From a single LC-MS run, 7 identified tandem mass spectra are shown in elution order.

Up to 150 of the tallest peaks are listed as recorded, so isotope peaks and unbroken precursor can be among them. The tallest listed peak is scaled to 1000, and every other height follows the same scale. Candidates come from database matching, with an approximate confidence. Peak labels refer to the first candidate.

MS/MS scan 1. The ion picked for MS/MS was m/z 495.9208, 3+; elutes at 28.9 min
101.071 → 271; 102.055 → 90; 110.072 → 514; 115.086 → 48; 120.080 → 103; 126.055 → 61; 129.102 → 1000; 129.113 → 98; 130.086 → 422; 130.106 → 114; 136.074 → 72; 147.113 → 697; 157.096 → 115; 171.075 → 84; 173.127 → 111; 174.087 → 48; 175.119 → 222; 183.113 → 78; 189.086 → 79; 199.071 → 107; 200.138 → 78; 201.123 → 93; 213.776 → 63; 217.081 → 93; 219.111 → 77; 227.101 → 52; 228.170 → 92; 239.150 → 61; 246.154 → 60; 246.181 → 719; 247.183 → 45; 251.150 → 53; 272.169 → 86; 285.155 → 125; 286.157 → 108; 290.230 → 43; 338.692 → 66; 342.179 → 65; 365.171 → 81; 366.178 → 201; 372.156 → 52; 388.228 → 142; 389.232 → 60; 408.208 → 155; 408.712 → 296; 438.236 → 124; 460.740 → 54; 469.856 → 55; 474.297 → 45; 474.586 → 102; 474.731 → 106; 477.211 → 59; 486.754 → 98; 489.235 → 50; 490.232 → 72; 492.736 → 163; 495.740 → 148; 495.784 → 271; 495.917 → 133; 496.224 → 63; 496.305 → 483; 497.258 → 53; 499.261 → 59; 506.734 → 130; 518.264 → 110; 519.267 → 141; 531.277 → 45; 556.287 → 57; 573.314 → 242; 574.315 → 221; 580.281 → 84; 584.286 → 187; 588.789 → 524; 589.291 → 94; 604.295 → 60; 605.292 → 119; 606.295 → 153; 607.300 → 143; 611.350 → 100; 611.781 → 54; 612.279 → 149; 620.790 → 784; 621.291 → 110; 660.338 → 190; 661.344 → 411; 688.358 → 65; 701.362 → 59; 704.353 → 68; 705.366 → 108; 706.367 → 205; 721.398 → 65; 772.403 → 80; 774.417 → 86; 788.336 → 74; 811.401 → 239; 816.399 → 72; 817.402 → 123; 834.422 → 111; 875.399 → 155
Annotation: 101.071 (immonium Q), 102.055 (immonium E), 110.072 (immonium H), 120.080 (b2-NH3++), 129.102 (y1-H2O), 129.113 (immonium R), 130.086 (y1-NH3), 130.106 (y1-H2O iso1), 147.113 (y1), 228.170 (y2-H2O), 239.150 (b2-NH3), 246.181 (y2), 247.183 (y2 iso1), 365.171 (b6-H2O++), 366.178 (HLD internal), 474.586 (precursor-CH4SO+++), 495.917 (precursor+++), 499.261 (b4), 506.734 (b8++), 611.350 (y5), 611.781 (b10-H2O++), 612.279 (b10-NH3++), 620.790 (b10++), 621.291 (b10++ iso1), 721.398 (y6-H2O), 811.401 (b7-CH4SO), 875.399 (b7)
Possible peptides:
- VRENM(+15.99)TQHLDVK: 90%
Chemical formula: C61H104N20O21S
Cleavages seen: 5 of 11
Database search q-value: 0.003

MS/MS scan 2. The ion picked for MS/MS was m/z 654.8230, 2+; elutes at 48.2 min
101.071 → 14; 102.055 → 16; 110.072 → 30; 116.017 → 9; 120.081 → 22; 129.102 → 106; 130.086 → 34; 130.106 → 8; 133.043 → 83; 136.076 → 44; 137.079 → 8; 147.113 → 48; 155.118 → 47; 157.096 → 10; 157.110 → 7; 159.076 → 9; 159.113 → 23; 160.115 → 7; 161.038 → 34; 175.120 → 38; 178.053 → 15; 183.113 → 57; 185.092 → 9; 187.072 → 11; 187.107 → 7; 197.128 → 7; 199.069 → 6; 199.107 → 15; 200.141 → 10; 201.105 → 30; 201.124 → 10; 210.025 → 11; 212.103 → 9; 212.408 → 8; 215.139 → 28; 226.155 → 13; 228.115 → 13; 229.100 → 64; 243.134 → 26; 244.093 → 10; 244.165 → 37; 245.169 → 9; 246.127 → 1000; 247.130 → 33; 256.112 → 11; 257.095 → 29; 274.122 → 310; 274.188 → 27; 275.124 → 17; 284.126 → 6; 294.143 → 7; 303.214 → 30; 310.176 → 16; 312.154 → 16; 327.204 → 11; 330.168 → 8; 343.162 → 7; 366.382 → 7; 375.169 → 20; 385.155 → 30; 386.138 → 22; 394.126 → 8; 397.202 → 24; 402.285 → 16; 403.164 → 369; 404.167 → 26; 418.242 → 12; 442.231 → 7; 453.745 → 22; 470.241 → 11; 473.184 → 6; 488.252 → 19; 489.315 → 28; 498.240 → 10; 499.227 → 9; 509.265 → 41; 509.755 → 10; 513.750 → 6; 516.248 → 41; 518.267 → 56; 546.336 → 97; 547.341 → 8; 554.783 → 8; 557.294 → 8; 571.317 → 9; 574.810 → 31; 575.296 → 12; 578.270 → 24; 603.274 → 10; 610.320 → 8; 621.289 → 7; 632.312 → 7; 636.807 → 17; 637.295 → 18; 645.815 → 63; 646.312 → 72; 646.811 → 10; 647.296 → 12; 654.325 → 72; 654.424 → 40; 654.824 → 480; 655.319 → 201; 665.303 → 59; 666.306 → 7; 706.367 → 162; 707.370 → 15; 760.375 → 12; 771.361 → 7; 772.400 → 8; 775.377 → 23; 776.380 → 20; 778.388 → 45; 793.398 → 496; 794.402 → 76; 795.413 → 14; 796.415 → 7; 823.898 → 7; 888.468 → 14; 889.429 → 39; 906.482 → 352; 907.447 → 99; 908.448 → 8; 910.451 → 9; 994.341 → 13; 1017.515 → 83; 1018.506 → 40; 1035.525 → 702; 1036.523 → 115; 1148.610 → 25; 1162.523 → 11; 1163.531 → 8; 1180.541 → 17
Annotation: 102.055 (immonium E), 129.102 (y1-H2O), 130.086 (y1-NH3), 130.106 (y1-H2O iso1), 133.043 (a1), 147.113 (y1), 159.113 (SV-CO internal), 160.115 (SV-CO internal iso1), 183.113 (LS-H2O internal), 187.107 (SV internal), 201.124 (LS internal), 215.139 (IE-CO internal), 243.134 (IE internal), 246.127 (a2), 247.130 (a2 iso1), 256.112 (b2-H2O), 274.122 (b2), 275.124 (b2 iso1), 303.214 (y2), 312.154 (ELS-H2O internal), 330.168 (ELS internal), 375.169 (a3), 385.155 (b3-H2O), 397.202 (y7++), 402.285 (y3), 403.164 (b3), 404.167 (b3 iso1), 453.745 (y8++), 488.252 (a4), 489.315 (y4), 498.240 (b4-H2O), 509.265 (y9-H2O++), 509.755 (y9-NH3++), 516.248 (b4), 518.267 (y9++), 546.336 (y5), 547.341 (y5 iso1), 574.810 (y10++), 603.274 (b5), 645.815 (precursor-H2O++), 646.312 (precursor-NH3++), 646.811 (precursor-NH3++ iso1), 654.824 (precursor++), 655.319 (precursor++ iso1), 706.367 (y6), 707.370 (y6 iso1), 793.398 (y7), 794.402 (y7 iso1), 888.468 (y8-H2O), 906.482 (y8), 1017.515 (y9-H2O), 1018.506 (y9-NH3), 1035.525 (y9), 1036.523 (y9 iso1), 1148.610 (y10), 1162.523 (b10), 1163.531 (b10 iso1)
Possible peptides:
- C(+57.02)IELSC(+57.02)GSVRK: 99%
Chemical formula: C52H93N17O18S2
Cleavages seen: 10 of 10
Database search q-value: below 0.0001

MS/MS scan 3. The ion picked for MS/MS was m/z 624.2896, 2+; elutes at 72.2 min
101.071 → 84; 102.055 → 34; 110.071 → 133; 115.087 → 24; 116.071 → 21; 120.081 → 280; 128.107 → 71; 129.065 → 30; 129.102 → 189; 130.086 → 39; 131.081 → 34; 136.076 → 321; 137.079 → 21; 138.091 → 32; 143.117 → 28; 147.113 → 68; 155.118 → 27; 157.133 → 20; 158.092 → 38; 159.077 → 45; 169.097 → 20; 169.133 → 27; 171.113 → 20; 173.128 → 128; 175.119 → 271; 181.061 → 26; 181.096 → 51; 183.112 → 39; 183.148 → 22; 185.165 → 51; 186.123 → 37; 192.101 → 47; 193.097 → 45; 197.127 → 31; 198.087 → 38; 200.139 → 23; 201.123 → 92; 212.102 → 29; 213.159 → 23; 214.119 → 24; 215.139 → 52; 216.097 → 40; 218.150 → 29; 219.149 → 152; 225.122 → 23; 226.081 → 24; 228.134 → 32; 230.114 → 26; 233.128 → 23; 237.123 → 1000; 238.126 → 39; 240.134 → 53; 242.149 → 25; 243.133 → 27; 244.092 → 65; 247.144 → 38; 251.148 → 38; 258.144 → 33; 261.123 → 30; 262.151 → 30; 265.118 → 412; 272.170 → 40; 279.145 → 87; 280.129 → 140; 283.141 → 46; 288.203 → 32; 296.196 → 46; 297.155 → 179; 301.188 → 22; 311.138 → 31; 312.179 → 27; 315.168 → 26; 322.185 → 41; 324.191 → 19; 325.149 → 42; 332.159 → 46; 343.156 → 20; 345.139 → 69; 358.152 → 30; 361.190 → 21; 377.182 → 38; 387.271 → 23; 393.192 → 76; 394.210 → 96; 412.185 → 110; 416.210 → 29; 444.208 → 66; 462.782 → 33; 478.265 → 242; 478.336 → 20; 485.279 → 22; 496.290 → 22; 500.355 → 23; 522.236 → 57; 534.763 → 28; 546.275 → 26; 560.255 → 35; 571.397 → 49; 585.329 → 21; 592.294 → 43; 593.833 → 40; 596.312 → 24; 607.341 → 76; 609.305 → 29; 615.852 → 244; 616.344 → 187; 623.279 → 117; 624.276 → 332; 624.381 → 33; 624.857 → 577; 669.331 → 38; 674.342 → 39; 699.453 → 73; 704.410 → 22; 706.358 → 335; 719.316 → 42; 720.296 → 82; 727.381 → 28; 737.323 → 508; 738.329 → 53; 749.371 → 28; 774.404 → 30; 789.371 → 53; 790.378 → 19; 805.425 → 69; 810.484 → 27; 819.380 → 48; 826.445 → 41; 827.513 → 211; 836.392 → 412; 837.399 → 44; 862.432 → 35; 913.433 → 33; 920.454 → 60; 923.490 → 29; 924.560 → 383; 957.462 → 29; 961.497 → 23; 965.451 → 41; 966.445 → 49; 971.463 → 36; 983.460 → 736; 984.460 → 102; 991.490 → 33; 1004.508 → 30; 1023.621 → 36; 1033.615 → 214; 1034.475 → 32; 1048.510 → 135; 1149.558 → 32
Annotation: 102.055 (immonium E), 120.081 (immonium F), 136.076 (immonium Y), 137.079 (immonium Y iso1), 158.092 (y1-NH3), 175.119 (y1), 186.123 (VN-CO internal), 198.087 (NT-H2O internal), 214.119 (VN internal), 216.097 (NT internal), 219.149 (FV-CO internal), 237.123 (a2), 238.126 (a2 iso1), 247.144 (FV internal), 262.151 (y2), 265.118 (b2), 283.141 (YF-CO internal), 297.155 (VNT-H2O internal), 311.138 (YF internal), 315.168 (VNT internal), 345.139 (NTE internal), 393.192 (y3), 412.185 (b3), 522.236 (y4), 719.316 (y6-H2O), 720.296 (y6-NH3), 737.323 (y6), 738.329 (y6 iso1), 836.392 (y7), 837.399 (y7 iso1), 965.451 (y8-H2O), 983.460 (y8), 984.460 (y8 iso1)
Possible peptides:
- TYFVNTEMSR: 99%
Chemical formula: C54H82N14O18S
Cleavages seen: 7 of 9
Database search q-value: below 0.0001
Looks chimeric with: VTGADVPMPYAK, charge 2, m/z 624.82; its peaks: 147.113 (y1), 201.123 (b2), 218.150 (y2), 258.144 (b3), 444.208 (b5), 478.265 (y4), 609.305 (y5), 706.358 (y6), 805.425 (y7), 920.454 (y8), 991.490 (y9), 1048.510 (y10), 1149.558 (y11)

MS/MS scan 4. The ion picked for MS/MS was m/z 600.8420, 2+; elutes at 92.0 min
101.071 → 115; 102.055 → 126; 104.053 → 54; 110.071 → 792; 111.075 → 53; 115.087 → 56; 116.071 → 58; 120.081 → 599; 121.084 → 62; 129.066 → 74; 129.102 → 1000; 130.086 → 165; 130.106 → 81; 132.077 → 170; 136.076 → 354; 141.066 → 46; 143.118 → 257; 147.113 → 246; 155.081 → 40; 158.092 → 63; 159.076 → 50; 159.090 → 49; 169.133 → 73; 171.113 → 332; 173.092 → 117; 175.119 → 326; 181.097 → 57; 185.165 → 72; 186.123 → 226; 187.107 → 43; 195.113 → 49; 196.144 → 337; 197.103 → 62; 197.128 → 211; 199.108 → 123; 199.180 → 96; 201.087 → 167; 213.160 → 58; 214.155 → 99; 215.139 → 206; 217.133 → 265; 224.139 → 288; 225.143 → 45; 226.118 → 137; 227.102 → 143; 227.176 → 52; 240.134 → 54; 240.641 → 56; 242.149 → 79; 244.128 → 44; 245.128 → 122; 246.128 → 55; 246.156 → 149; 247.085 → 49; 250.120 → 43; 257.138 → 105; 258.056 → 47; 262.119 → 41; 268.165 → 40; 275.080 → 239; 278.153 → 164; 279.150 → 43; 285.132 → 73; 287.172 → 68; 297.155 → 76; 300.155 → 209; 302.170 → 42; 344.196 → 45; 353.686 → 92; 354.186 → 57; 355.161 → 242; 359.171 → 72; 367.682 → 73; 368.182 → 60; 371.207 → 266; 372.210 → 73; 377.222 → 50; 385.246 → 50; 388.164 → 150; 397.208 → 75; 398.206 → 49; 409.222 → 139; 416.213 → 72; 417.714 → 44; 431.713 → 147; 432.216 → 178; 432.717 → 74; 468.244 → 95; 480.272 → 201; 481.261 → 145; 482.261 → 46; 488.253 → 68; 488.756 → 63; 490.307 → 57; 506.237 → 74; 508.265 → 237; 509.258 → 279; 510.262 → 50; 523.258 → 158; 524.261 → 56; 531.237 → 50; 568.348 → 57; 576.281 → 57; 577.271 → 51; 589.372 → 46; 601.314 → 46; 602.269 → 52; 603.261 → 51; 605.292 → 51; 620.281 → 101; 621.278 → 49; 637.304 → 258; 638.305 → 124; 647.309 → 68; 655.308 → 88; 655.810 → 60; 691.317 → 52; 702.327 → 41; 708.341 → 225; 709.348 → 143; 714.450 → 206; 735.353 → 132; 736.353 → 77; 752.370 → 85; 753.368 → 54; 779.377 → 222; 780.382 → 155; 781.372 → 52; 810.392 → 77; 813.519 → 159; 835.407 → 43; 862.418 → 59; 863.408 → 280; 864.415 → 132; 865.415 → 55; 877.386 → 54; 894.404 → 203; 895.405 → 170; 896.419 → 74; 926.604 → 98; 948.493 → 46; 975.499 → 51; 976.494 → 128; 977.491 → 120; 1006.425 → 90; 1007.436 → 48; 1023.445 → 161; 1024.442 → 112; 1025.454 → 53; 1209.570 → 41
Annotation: 129.102 (y1-H2O), 130.086 (y1-NH3), 130.106 (y1-H2O iso1), 147.113 (y1), 247.085 (a2), 258.056 (b2-NH3), 275.080 (b2), 388.164 (b3), 714.450 (y7), 813.519 (y8), 926.604 (y9)
Possible peptides:
- NC(+57.02)LVGANLLVK: 90%
Chemical formula: C52H93N15O15S
Cleavages seen: 4 of 10
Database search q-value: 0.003

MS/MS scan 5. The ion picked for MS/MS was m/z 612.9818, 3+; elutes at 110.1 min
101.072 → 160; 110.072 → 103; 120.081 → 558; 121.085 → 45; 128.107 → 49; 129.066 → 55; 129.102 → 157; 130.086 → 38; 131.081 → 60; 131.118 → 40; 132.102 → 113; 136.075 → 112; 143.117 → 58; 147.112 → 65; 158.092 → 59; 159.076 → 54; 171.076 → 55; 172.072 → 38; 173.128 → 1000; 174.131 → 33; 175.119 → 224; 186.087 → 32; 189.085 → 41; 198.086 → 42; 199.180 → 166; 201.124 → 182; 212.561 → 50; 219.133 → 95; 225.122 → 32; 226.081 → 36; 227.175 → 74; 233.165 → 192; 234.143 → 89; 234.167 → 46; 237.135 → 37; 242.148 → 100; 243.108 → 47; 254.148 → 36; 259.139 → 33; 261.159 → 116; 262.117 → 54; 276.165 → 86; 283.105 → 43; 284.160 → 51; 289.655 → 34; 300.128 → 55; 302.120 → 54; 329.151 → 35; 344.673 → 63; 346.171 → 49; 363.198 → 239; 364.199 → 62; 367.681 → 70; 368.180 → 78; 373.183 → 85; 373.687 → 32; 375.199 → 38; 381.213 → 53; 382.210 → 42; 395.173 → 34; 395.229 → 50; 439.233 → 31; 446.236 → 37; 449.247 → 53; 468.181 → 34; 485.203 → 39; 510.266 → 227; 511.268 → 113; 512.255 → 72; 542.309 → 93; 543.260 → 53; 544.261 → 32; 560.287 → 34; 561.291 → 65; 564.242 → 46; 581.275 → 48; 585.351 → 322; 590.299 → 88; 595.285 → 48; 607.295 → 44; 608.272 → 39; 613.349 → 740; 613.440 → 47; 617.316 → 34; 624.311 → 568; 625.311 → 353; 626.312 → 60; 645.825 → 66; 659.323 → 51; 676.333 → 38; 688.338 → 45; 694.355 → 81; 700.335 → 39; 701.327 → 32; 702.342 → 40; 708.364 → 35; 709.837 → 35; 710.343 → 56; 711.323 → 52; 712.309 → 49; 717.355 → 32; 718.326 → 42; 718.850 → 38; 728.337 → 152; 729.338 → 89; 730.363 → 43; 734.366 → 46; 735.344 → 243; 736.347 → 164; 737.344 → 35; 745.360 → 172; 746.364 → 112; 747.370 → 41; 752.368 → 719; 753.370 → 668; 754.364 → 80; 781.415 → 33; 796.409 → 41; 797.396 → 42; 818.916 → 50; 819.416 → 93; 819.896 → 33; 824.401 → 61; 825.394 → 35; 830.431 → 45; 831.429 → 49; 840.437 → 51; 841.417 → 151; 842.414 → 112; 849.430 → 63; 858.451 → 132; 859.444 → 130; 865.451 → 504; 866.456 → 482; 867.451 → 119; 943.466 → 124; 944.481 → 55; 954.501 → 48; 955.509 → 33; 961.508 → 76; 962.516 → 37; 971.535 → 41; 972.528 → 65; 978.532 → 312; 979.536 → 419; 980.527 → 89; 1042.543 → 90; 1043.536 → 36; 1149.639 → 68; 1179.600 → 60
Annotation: 101.072 (immonium Q), 110.072 (immonium H), 120.081 (immonium F), 121.085 (immonium F iso1), 129.102 (y1-H2O), 130.086 (y1-NH3), 147.112 (y1), 173.128 (a2), 174.131 (a2 iso1), 201.124 (b2), 234.143 (y2), 284.160 (b3-H2O), 363.198 (y3-H2O), 364.199 (y3-H2O iso1), 381.213 (y3), 439.233 (b8-NH3++), 512.255 (y4), 590.299 (y10++), 607.295 (precursor-NH3+++), 645.825 (y11-NH3++), 659.323 (y5), 709.837 (y12-H2O++), 710.343 (y12-NH3++), 718.850 (y12++), 818.916 (y14++), 819.416 (y14++ iso1), 943.466 (y8), 1042.543 (y9), 1179.600 (y10)
Possible peptides:
- SITVEQHVGNIFMFSK: 99%
Chemical formula: C83H129N21O24S
Cleavages seen: 10 of 15
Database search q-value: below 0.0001
Looks chimeric with: LFNGQQGIIIQNFSTR, charge 3, m/z 612.66; its peaks: 175.119 (y1), 261.159 (b2), 276.165 (y2), 510.266 (y4), 560.287 (b5), 624.311 (y5), 688.338 (b6), 745.360 (b7), 752.368 (y6), 858.451 (b8), 865.451 (y7), 971.535 (b9), 978.532 (y8)

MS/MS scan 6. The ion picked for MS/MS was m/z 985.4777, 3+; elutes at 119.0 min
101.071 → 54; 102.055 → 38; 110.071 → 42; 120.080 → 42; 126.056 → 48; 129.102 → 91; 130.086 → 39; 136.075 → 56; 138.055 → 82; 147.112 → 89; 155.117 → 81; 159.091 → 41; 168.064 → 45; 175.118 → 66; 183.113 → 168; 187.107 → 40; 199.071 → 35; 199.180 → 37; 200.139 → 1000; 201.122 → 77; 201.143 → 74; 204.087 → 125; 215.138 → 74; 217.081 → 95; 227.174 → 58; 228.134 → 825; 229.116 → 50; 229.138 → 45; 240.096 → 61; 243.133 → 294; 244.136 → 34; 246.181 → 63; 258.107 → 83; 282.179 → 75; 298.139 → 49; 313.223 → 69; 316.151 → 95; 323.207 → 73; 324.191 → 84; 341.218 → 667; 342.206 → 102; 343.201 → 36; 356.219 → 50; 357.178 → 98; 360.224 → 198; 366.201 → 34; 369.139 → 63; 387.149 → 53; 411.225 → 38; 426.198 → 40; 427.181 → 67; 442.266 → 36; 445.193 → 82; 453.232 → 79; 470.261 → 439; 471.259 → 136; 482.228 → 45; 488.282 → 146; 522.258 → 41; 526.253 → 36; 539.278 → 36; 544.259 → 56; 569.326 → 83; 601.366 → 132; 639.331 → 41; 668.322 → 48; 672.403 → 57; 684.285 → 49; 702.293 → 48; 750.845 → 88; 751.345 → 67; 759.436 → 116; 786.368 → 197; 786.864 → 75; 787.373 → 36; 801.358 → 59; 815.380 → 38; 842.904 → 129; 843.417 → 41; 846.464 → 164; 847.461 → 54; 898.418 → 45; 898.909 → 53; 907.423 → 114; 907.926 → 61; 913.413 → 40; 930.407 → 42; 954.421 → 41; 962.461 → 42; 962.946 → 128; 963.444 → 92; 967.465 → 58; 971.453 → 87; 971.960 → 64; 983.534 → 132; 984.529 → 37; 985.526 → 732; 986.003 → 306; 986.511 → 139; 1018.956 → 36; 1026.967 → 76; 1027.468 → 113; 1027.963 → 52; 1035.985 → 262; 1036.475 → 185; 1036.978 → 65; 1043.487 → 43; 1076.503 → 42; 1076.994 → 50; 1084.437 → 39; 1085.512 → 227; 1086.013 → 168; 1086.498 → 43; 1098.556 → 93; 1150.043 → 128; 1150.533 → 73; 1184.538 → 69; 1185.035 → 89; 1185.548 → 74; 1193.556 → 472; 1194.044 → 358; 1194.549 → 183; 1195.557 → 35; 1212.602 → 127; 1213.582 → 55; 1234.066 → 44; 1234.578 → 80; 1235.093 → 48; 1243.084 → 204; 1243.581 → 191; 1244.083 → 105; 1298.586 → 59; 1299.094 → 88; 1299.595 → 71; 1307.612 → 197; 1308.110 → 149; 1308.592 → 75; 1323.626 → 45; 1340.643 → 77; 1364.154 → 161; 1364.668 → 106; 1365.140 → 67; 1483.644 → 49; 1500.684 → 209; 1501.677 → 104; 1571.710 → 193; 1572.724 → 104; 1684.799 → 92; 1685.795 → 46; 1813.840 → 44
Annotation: 101.071 (immonium Q), 102.055 (immonium E), 110.071 (immonium H), 129.102 (y1-H2O), 130.086 (y1-NH3), 147.112 (y1), 187.107 (VS internal), 199.071 (SE-H2O internal), 199.180 (LL-CO internal), 200.139 (a2), 201.122 (EV-CO internal), 201.143 (a2 iso1), 215.138 (LE-CO internal), 217.081 (SE internal), 227.174 (LL internal), 228.134 (b2), 229.116 (EV internal), 229.138 (b2 iso1), 240.096 (EQ-H2O internal), 243.133 (LE internal), 244.136 (LE internal iso1), 246.181 (y2), 258.107 (EQ internal), 298.139 (EVS-H2O internal), 313.223 (a3), 316.151 (EVS internal), 323.207 (b3-H2O), 324.191 (b3-NH3), 341.218 (b3), 343.201 (y3-NH3), 356.219 (LLE internal), 357.178 (VEQ internal), 360.224 (y3), 369.139 (EQE-H2O internal), 387.149 (EQE internal), 442.266 (a4), 445.193 (EVSE internal), 453.232 (b4-NH3), 470.261 (b4), 488.282 (y4), 569.326 (b5), 601.366 (y5), 639.331 (b6-NH3), 672.403 (y6), 750.845 (y13++), 751.345 (y13++ iso1), 759.436 (y7), 786.368 (y14++), 786.864 (y14++ iso1), 787.373 (y14++ iso2), 842.904 (y15++), 846.464 (y8), 847.461 (y8 iso1), 898.418 (y16-H2O++), 898.909 (y16-NH3++), 907.423 (y16++), 907.926 (y16++ iso1), 962.461 (y17-H2O++), 962.946 (y17-NH3++), 963.444 (y17-NH3++ iso1), 971.453 (y17++), 971.960 (y17++ iso1), 983.534 (y9), 984.529 (y9 iso1), 1026.967 (y18-H2O++), 1027.468 (y18-NH3++), 1027.963 (y18-NH3++ iso1), 1035.985 (y18++), 1076.503 (y19-H2O++), 1085.512 (y19++), 1086.013 (y19++ iso1), 1098.556 (y10), 1150.043 (y20++), 1184.538 (y21-H2O++), 1185.035 (y21-H2O++ iso1), 1193.556 (y21++), 1212.602 (y11), 1234.066 (b22++), 1234.578 (y22-NH3++), 1243.084 (y22++), 1243.581 (y22++ iso1), 1244.083 (y22++ iso2), 1298.586 (y23-H2O++), 1299.094 (y23-H2O++ iso1), 1299.595 (y23-H2O++ iso2), 1307.612 (y23++), 1308.110 (y23++ iso1), 1323.626 (y12-NH3), 1340.643 (y12), 1364.154 (y24++), 1483.644 (y13-NH3), 1500.684 (y13), 1501.677 (y13 iso1), 1571.710 (y14), 1572.724 (y14 iso1), 1684.799 (y15), 1685.795 (y15 iso1), 1813.840 (y16)
Possible peptides:
- NLLEVSEVEQELAC(+57.02)QNDHSSALQNVK: 99%
Chemical formula: C122H200N36O47S
Cleavages seen: 24 of 25
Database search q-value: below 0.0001

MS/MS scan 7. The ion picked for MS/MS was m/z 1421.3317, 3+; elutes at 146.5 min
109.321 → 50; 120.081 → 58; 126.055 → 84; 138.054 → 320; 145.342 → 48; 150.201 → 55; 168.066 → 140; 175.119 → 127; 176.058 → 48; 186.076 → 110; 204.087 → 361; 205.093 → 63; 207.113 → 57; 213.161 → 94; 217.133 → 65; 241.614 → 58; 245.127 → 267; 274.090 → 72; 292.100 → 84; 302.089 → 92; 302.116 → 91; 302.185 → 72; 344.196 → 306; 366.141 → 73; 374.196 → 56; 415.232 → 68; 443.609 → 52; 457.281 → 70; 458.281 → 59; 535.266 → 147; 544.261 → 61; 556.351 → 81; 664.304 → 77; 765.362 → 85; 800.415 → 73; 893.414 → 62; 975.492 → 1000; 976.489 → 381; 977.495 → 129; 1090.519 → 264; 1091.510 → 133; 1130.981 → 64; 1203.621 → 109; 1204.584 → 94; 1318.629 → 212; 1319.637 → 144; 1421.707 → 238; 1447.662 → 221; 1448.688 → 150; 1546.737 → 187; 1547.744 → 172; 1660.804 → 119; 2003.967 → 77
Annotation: 120.081 (immonium F), 175.119 (y1), 207.113 (a2), 213.161 (IV internal), 217.133 (PF-CO internal), 245.127 (PF internal), 344.196 (PFV internal), 415.232 (APFV internal), 457.281 (PFVI internal), 535.266 (y4), 556.351 (PFVIV internal), 664.304 (y5), 765.362 (y6), 975.492 (y8), 976.489 (y8 iso1), 977.495 (y8 iso2), 1090.519 (y9), 1318.629 (y11), 1319.637 (y11 iso1), 1447.662 (y12), 1546.737 (y13), 1547.744 (y13 iso1)
Possible peptides:
- SFSDC(+57.02)EPDDNHLSIVTLEEAPFVIVEDIDPLTETC(+57.02)VR: 90%
Chemical formula: C184H285N45O67S2
Cleavages seen: 9 of 36
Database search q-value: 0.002

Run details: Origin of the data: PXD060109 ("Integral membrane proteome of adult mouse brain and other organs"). The sample material stems from Mus musculus. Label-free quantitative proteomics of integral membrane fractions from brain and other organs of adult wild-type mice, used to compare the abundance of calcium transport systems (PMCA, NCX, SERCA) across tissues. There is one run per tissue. enzyme=trypsin.